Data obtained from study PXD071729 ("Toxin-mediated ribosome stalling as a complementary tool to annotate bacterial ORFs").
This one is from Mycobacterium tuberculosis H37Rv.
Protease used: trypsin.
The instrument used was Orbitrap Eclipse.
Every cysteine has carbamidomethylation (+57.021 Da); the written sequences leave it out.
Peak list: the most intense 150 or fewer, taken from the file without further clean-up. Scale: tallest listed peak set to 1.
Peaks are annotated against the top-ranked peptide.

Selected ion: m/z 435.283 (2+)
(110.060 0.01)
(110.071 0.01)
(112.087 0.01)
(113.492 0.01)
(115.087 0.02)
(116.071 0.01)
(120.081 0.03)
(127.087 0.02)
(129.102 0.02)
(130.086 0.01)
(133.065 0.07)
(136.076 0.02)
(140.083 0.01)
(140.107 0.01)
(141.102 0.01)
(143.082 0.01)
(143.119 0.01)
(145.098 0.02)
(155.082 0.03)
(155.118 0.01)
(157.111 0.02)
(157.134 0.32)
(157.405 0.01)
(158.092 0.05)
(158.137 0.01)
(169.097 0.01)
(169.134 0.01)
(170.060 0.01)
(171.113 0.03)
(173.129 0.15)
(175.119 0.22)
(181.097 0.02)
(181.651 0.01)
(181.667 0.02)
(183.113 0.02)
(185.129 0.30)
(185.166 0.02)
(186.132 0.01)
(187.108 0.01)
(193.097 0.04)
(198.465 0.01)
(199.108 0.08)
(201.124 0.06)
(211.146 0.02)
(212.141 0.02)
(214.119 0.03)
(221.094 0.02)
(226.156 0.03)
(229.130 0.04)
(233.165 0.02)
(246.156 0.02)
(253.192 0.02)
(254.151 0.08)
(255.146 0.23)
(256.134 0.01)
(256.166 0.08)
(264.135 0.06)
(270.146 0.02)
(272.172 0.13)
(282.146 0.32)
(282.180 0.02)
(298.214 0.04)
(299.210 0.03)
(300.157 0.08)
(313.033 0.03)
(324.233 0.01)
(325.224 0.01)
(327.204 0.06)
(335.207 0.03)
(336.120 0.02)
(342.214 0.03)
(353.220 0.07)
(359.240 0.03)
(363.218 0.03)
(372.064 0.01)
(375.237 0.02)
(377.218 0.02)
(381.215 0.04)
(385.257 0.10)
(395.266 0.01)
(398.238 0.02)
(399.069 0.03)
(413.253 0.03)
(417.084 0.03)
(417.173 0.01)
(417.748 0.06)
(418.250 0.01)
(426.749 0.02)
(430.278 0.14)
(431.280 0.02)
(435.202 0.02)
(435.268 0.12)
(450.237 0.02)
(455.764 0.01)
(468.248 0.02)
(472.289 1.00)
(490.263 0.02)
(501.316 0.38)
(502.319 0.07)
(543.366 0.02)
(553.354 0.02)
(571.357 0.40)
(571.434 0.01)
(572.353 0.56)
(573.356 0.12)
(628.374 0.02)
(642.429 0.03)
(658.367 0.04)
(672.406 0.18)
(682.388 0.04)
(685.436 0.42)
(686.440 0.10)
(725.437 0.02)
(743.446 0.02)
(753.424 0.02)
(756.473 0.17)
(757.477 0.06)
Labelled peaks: 175.119 -> y1 +R; 246.156 -> y2 +A; 359.240 -> y3 +L; 430.278 -> y4 +A; 501.316 -> y5 +A; 572.353 -> y6 +A; 685.436 -> y7 +L; 756.473 -> y8 +A; 185.129 -> b2 +LA; 298.214 -> b3 +L; 158.092 -> y1-NH3; 229.130 -> y2-NH3; 342.214 -> y3-NH3; 413.253 -> y4-NH3; 157.134 -> a2; 214.119 -> internal AAA; 256.166 -> internal ALA; 327.204 -> internal ALAA; 112.087 -> R-NH3 immonium; 158.137 -> a2 isotope; 186.132 -> b2 isotope; 431.280 -> y4 isotope; 502.319 -> y5 isotope; 573.356 -> y6 isotope; 686.440 -> y7 isotope; 757.477 -> y8 isotope
Top candidate: LALAAALAR [99%]
Mods: none
Formula: C39H72N12O10
Calculated monoisotopic mass: 868.5494 Da
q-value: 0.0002
Protein: Uncharacterized ABC transporter ATP-binding protein Rv2326c (Rv2326c, P9WQI7)
Protein positions: 382-390
Protein's organism: Mycobacterium tuberculosis
Observed mass: 868.551 Da
Residues whose order the peaks leave open: none